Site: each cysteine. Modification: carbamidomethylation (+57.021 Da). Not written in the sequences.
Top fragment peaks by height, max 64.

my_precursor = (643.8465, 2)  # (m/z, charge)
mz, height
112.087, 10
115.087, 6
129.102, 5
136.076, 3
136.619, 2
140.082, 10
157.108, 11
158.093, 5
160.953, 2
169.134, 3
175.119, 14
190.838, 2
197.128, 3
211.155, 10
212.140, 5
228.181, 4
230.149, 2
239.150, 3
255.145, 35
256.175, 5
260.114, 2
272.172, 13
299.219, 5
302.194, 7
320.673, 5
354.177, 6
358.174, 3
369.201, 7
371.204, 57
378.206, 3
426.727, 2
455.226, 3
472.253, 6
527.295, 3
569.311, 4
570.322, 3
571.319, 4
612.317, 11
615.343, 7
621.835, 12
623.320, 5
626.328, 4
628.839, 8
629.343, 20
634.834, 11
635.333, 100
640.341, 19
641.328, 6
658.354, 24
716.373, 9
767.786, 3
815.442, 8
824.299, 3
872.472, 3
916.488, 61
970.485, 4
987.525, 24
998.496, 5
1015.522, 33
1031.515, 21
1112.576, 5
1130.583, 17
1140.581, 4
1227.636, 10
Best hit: RVDTVSPPYPR
Confidence: 99%
Mods: none
Elemental formula: C57H91N17O17
Theoretical neutral mass: 1285.6779 Da
Precursor error: +0.4 ppm
Backbone bonds with an ion: 10 of 10
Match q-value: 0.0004
Order taken from the database: none
Ions assigned: 112.087 Imm-R-NH3; 136.076 Imm-Y; 157.108 y1-H2O; 158.093 y1-NH3; 175.119 y1; 228.181 a2; 239.150 b2-NH3; 255.145 y2-NH3; 256.175 b2; 272.172 y2; 320.673 b6-H2O++; 354.177 b3-NH3; 358.174 int(PPY); 369.201 b7-H2O++; 371.204 b3; 378.206 b7++; 426.727 b8++; 455.226 b4-NH3; 472.253 b4; 571.319 b5; 612.317 y5-NH3; 629.343 y5; 635.333 precursor-NH3++; 640.341 b6-H2O; 641.328 b6-NH3; 658.354 b6; 716.373 y6; 815.442 y7; 916.488 y8; 987.525 a9; 998.496 b9-NH3; 1015.522 b9; 1031.515 y9; 1112.576 b10; 1130.583 y10

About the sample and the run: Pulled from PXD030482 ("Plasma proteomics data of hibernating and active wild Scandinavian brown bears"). The material is from Ursus arctos arctos. Sample details: material: blood plasma (EDTA); extract: 50K MWCO filter permeate. Digestion protease: trypsin. How were the spectra acquired? On Q Exactive HF, using HCD.